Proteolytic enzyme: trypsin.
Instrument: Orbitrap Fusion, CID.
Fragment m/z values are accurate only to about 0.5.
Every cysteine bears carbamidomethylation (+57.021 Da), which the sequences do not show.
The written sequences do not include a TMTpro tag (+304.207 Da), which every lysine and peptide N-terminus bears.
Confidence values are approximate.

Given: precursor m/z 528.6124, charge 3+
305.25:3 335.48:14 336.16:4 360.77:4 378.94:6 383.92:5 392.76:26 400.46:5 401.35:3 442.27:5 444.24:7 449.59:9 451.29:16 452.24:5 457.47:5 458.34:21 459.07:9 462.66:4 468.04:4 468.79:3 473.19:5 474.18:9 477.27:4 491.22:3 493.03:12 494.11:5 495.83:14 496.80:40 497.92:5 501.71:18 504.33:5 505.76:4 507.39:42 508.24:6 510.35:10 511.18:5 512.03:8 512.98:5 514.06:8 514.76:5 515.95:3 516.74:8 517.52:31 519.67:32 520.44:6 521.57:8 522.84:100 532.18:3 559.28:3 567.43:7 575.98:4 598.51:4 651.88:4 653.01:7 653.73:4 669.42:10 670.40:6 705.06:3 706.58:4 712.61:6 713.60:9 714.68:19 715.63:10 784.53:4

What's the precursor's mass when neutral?
The neutral mass is 1582.815 Da, from (m/z − 1.00728) × 3.

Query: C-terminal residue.
That is lysine (K).

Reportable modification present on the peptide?
Yes, record oxidation on M6.

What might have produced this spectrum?
HNNNMM[Oxidation]AK
Estimated confidence: 90%
Runners-up: HNNNM[Oxidation]MAK, 10%

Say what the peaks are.
335.48 y3++ or b3++
392.76 b4++
442.27 b1+
451.29 y1+
452.24 y1+ 13C
522.84 precursor-H2O+++
669.42 y3+
784.53 b4+

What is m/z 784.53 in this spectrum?
Peak at m/z 784.53, assigned b4+: the first 4 residues (HNNN), charge 1+.

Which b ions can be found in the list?
b1 and b4.

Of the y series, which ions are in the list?
y1 and y3.

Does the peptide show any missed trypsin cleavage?
Missed sites: 0.